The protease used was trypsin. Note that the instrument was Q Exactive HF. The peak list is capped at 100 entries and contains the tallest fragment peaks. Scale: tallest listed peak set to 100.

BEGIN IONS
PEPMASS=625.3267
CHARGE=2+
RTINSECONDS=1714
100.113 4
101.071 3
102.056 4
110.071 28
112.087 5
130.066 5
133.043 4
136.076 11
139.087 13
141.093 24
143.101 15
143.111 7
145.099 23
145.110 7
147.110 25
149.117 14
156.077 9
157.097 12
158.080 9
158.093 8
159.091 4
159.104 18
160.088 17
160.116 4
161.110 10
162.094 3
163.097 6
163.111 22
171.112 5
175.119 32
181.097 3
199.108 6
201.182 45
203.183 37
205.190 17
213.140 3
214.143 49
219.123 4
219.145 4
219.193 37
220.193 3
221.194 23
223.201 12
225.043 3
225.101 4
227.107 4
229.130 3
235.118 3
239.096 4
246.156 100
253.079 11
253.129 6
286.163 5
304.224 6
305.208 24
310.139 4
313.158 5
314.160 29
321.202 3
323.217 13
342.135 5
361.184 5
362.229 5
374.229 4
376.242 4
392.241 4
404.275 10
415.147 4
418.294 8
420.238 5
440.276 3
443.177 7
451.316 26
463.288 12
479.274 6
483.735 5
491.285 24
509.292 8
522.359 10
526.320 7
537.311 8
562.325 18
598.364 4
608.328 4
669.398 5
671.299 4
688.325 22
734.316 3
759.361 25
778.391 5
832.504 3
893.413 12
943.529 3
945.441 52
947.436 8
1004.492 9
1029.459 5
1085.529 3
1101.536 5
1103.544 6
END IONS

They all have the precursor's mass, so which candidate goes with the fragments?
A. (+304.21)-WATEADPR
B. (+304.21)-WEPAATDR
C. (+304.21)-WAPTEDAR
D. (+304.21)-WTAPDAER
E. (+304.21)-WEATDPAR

The answer is C, (+304.21)-WAPTEDAR.

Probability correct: 95%
What each peak is: 102.056 imm. E, 112.087 imm. R-NH3, 158.093 y1-NH3, 159.091 imm. W, 175.119 y1, 229.130 y2-NH3, 246.156 y2, 361.184 y3, 443.177 internal PTED, 463.288 a1, 491.285 b1, 562.325 b2, 671.299 y6-NH3, 688.325 y6, 759.361 y7, 1004.492 b6